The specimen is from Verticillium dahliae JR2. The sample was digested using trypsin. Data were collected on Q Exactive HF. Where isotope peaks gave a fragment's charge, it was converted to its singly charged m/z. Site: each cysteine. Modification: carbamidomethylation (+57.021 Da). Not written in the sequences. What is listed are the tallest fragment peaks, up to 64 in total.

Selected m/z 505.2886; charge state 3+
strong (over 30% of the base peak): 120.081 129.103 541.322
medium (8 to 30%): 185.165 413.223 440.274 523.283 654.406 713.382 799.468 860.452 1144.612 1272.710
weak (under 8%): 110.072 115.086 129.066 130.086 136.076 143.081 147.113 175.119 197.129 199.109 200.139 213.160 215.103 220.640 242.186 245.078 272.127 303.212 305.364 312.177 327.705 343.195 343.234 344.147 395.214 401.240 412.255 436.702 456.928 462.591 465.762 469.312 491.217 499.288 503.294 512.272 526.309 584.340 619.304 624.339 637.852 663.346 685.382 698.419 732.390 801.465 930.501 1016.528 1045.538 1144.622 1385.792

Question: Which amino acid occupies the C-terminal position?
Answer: That is lysine (K).

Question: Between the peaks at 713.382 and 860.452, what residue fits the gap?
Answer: The peaks are 147.070 apart, matching phenylalanine (F) with residue mass 147.068.

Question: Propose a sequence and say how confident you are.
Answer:
1) GALKVDEFITHRK (0.99)

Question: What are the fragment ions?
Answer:
110.072  H immonium
120.081  F immonium
129.066  b2
129.103  y1-H2O
130.086  y1-NH3
147.113  y1
215.103  internal VD
220.640  y3++
242.186  internal LK
245.078  internal DE
303.212  y2
327.705  y5++
344.147  internal VDE
395.214  internal THR
401.240  y6++
440.274  y3
465.762  y7++
469.312  b5
491.217  internal VDEF
499.288  precursor-H2O+++
523.283  y8++
541.322  y4
584.340  b6
654.406  y5
713.382  b7
801.465  y6
860.452  b8
1045.538  y8
1144.612  y9
1272.710  y10
1385.792  y11

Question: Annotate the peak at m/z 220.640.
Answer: Assignment for m/z 220.640: y3++, i.e. the last 3 residues (HRK), charge 2+.